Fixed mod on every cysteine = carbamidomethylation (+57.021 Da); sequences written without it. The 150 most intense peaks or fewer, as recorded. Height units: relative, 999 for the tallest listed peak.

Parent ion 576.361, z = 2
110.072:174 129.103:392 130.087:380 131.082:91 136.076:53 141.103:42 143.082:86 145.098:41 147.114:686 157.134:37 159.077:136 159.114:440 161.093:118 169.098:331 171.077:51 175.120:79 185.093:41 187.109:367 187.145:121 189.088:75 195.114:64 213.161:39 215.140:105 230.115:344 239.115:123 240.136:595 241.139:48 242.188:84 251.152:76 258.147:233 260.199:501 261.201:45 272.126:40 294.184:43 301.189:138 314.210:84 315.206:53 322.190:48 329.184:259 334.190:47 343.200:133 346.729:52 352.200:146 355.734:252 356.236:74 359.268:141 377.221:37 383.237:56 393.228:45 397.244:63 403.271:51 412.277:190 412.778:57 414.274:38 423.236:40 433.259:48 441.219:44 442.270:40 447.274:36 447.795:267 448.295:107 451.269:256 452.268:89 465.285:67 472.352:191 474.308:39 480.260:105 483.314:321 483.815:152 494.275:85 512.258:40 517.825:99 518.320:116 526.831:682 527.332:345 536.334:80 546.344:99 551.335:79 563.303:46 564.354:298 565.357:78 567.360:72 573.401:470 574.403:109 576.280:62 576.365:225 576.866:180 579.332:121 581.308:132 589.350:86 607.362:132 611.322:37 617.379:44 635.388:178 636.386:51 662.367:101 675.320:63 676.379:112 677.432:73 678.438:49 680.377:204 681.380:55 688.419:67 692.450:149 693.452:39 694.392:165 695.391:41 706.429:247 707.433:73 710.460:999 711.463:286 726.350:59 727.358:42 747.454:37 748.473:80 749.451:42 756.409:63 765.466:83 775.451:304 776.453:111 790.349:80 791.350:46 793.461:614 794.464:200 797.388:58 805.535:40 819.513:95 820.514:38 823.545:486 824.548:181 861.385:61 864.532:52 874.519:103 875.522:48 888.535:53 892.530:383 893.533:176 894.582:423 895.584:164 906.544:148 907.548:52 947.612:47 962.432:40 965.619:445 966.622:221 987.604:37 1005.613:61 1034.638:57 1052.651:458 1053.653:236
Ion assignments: y6 710.460, y1 147.114, y10++ 526.831, b8 793.461, b3-H2O 240.136, y2 260.199, y7 823.545, y5 573.401, y10 1052.651, y9 965.619, a2 159.114, y8 894.582, y1-H2O 129.103, b9 892.530, y1-NH3 130.087, b2 187.109, y10++ M+1 527.332, SAA internal 230.115, b2-H2O 169.098, y9++ 483.314, b8-H2O 775.451, y6 M+1 711.463, y8++ 447.795, b4 329.184, HTLV internal 451.269, y6++ 355.734, y10 M+1 1053.653, b3 258.147, precursor++ 576.365, y9 M+1 966.622, b7 680.377, b8 M+1 794.464, y4 472.352, y7++ 412.277, y7 M+1 824.548, precursor++ M+1 576.866, b9 M+1 893.533, immonium H 110.072, y8 M+1 895.584, y9++ M+1 483.815, y6-H2O 692.450, LHT internal 352.200, y3 359.268, a4 301.189, SA internal 159.077, SAAL internal 343.200, HT internal 239.115, b6 579.332, TL-CO internal 187.145, y10-NH3++ 518.320, b8-H2O M+1 776.453, y5 M+1 574.403, y8++ M+1 448.295, TL internal 215.140, b9-H2O 874.519, b7-H2O 662.367, y10-H2O++ 517.825, SA-CO internal 131.082, HTLV internal M+1 452.268, AA internal 143.082, y2-H2O 242.188, TLV internal 314.210, a8 765.466, a6 551.335, LH internal 251.152, y6++ M+1 356.236, precursor-H2O++ 567.360, LHTL internal 465.285, b10 1005.613, y7++ M+1 412.778, y10-H2O 1034.638, b7 M+1 681.380, y6-H2O++ 346.729, a9 864.532, y7-H2O++ 403.271, b9-H2O M+1 875.522, ALH internal 322.190, b3-H2O M+1 241.139, y9-H2O 947.612, LHT-H2O internal 334.190, AALH internal 393.228, y2 M+1 261.201, b5 442.270, ALHT internal 423.236, y7-H2O 805.535, y6-H2O M+1 693.452, y9-H2O++ 474.308, LV internal 213.161, a5 414.274, b10-H2O 987.604
Top candidate: VSAALHTLVLK
ID confidence: 99%
PTMs: none
Elemental formula: C53H94N14O14
Explained intensity: 80%
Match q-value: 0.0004
Protein's organism: Zalophus californianus
Precursor neutral mass: 1150.707 Da
Probable second peptide in the scan: TSTADYAM(+15.99)FK, 2+, precursor 575.76. Ions: b2 189.088, y2 294.184, y3 441.219, y4 512.258, y5 675.320, y6 790.349, y7 861.385, y8 962.432

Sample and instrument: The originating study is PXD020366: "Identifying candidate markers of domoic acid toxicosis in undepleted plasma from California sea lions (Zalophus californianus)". The sample is from Zalophus californianus. Recorded for this sample: material: plasma, undepleted. The proteins underwent trypsin digestion. Instrument = Orbitrap Fusion Lumos.